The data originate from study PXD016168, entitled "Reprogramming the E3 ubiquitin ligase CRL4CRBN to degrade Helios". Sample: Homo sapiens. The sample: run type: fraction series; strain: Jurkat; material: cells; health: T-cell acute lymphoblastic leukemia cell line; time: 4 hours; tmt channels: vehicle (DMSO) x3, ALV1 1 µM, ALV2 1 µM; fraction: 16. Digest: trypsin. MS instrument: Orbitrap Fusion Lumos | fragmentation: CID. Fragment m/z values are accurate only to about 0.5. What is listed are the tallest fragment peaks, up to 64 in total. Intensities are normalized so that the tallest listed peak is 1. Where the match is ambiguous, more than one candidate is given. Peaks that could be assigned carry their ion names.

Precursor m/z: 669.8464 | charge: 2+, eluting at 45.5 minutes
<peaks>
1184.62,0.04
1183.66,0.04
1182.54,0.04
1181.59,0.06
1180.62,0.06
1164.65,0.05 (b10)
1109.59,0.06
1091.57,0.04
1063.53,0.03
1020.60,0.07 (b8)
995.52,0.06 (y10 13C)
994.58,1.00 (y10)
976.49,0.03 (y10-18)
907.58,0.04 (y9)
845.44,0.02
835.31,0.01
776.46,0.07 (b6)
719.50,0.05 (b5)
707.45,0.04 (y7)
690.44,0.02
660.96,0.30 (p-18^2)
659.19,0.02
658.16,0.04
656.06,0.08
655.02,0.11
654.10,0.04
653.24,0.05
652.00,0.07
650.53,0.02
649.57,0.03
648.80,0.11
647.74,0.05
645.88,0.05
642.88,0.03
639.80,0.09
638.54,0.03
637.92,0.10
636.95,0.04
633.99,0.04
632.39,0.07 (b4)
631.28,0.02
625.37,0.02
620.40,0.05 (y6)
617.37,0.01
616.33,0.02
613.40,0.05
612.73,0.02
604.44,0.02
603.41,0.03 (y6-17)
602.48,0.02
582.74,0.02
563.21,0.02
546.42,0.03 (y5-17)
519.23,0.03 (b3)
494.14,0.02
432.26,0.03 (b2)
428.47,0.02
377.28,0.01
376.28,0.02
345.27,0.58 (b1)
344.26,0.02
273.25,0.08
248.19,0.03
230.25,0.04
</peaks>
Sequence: (tmt)-N(deam)SSISGPFGSR
Confidence: 99%
PTMs: a TMT 6/10/11-plex tag on the N-terminus and deamidation on N1
Molecular formula: C54[13C]4H92N15[15N]O20
Theoretical neutral mass: 1337.6778 Da
Precursor error: +0.3 ppm
Explained intensity: 57%
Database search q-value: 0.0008
Species: Homo sapiens
Precursor neutral mass: 1337.678 Da
Residues the ladder does not order: P7-F8, G9-S10